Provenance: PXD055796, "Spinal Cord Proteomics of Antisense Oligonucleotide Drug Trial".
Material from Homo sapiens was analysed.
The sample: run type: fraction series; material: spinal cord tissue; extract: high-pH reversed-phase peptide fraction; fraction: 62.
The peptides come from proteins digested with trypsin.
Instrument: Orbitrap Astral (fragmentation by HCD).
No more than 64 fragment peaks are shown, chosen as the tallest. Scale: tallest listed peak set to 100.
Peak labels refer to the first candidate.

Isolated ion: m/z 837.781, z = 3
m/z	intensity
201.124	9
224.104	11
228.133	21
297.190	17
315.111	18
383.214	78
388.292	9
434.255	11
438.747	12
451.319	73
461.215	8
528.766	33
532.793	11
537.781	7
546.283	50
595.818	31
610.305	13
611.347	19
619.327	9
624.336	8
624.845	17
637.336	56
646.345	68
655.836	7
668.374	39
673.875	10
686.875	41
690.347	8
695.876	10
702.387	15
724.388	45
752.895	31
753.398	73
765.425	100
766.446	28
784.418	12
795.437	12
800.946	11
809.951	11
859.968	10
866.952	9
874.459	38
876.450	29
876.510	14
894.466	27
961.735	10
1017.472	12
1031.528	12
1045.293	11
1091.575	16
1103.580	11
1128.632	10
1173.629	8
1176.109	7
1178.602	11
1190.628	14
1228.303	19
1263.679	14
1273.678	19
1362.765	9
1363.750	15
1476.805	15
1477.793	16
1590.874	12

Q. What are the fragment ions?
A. 451.319 y1 +K[TMTpro] | 611.347 y2 +C[Carbamidomethyl] | 668.374 y3 +G | 765.425 y4 +P | 383.214 y4^2+ | 894.466 y5 +E | 532.793 y7^2+ +GL | 1091.575 b7 | 546.283 b7^2+ | 1190.628 b8 +V | 595.818 b8^2+ | 646.345 b9^2+ +T | 695.876 b10^2+ +V | 724.388 b11^2+ +G | 752.895 b12^2+ +G | 876.450 y5-18 | 1103.580 y8-18 | 702.387 y11-17^2+ | 874.459 y14-18^2+ | 537.781 b7-17^2+ | 1273.678 b9-18 | 637.336 b9-18^2+ | 686.875 b10-18^2+ | 201.124 internal VT | 228.133 internal GGL | 315.111 internal PGC[Carbamidomethyl]

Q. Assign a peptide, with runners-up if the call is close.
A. [TMTpro]-VRGEESEVTVGGLEPGC[Carbamidomethyl]K[TMTpro]
Conf.: 99%

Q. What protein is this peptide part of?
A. Tenascin-X (TNXB, P22105), residues 2998 to 3015.

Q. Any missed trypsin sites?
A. Missed after R2; count 1.

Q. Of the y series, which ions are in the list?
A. y1, y2, y3, y4, y5 and y7.

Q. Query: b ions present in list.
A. b7, b8, b9, b10, b11 and b12.